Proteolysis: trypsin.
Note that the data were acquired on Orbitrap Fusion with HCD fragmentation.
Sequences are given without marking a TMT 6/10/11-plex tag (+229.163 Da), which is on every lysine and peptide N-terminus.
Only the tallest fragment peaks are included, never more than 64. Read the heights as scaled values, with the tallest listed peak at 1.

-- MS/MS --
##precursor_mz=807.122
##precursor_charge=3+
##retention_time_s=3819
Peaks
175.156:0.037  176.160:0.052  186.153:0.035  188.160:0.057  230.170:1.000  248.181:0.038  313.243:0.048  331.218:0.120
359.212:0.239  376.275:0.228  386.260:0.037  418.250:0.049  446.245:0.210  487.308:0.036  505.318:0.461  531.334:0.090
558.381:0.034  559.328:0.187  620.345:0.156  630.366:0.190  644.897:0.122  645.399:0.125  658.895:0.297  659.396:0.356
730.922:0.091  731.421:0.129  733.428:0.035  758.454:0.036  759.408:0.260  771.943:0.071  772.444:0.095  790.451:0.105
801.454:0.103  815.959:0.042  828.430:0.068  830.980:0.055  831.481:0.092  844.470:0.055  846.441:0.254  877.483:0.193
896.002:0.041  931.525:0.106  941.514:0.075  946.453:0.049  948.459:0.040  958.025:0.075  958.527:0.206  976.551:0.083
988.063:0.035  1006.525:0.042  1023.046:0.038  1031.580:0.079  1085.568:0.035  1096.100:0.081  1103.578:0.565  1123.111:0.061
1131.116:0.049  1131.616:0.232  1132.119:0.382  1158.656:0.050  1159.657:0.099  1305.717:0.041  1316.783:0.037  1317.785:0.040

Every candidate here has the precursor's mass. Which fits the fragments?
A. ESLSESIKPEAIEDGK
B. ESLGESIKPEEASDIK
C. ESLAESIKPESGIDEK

C, ESLAESIKPESGIDEK. The matched b and y ions number 5 for A, 4 for B and 20 for C.

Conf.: very high
Ion assignments:
- cleaved tag, 230.170
- a1, 331.218
- b1, 359.212
- y1, 376.275
- a2, 418.250
- b2, 446.245
- y2-H2O, 487.308
- y2, 505.318
- a3, 531.334
- SIK internal, 558.381
- b3, 559.328
- y3, 620.345
- b4, 630.366
- b8^2, 658.895
- b8^2 13C, 659.396
- y9^2, 730.922
- y9^2 13C, 731.421
- y4, 733.428
- b5, 759.408
- b10^2, 771.943
- y5-H2O, 772.444
- y5, 790.451
- precursor-NH3^3, 801.454
- b6-H2O, 828.430
- y11^2, 830.980
- y11^2 13C, 831.481
- b6, 846.441
- y6, 877.483
- b7-H2O, 941.514
- b14^2, 958.025
- y7, 1006.525
- y8-H2O, 1085.568
- y8, 1103.578
- b8, 1316.783
- b8 13C, 1317.785